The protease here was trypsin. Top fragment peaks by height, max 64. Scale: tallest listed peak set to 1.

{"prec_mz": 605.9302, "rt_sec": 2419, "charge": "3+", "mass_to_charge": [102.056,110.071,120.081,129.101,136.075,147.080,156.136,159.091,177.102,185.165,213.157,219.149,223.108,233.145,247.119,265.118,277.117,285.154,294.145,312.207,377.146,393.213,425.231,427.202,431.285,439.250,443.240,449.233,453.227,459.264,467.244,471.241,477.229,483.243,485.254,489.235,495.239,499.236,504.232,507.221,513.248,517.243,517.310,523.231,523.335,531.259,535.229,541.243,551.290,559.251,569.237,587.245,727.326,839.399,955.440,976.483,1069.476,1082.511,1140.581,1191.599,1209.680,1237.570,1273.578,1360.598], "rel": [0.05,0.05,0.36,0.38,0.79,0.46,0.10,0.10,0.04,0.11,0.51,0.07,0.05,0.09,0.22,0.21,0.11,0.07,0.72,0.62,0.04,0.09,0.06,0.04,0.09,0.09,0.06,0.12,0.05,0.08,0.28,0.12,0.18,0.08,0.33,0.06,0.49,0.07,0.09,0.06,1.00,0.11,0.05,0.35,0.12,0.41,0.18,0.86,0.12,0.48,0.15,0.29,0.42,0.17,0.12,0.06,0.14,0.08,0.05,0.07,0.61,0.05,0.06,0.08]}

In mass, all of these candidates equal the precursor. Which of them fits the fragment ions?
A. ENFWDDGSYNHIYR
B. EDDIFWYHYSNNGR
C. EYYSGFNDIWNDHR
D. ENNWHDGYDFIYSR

EYYSGFNDIWNDHR, candidate C. Totals of matched b and y ions: 0 for A, 0 for B, 7 for C and 0 for D.

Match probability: 99%
Ion assignments: 427.202 (y3), 541.243 (y4), 727.326 (y5), 955.440 (y7), 1069.476 (y8), 1273.578 (y10), 1360.598 (y11), 523.231 (y4-H2O), 102.056 (a1), 265.118 (a2), 377.146 (FND internal), 110.071 (H immonium), 120.081 (F immonium), 136.075 (Y immonium), 159.091 (W immonium)